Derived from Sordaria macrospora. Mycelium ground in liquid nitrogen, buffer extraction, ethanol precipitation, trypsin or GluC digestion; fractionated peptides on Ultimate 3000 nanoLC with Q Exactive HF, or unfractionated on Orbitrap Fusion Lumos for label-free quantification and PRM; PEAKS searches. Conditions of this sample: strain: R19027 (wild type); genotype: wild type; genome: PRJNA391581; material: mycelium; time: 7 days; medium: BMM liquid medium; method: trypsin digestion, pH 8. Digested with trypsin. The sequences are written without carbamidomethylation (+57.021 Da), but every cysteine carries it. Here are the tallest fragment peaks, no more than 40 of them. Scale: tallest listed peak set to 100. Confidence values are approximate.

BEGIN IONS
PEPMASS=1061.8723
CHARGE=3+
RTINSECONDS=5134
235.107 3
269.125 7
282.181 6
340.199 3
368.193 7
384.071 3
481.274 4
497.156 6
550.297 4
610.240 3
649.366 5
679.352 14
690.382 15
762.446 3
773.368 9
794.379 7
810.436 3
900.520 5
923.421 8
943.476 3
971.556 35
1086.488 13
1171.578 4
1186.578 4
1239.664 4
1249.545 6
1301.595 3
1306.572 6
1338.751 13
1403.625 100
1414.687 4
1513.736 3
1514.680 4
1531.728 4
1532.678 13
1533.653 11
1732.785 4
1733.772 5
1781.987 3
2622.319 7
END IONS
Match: KAYIDVPLAPGNVLSIEPGYYEDGNYGIR
Estimated confidence: 99%
Elemental formula: C146H219N35O45
Mass error: +0.8 ppm
Share of listed intensity explained: 76%
Protein: Probable Xaa-Pro aminopeptidase P (SMACR_08089, A0A8S8ZKU6)
Neutral mass: 3182.595 Da
Interpreted peaks: 1403.625 is y12+ | 971.556 is b9+ | 690.382 is b6+ | 679.352 is y6+ | 1086.488 is y9+ | 1338.751 is b13+ | 1532.678 is y13+ | 923.421 is y8+ | 368.193 is int PGNV | 269.125 is int PGN | 794.379 is y7+ | 1306.572 is y11+ | 1249.545 is y10+ | 282.181 is int PLA | 900.520 is b8+ | 550.297 is int PLAPGN | 481.274 is int PGNVL | 1732.785 is y15+ | 1239.664 is b12+ | 235.107 is int AY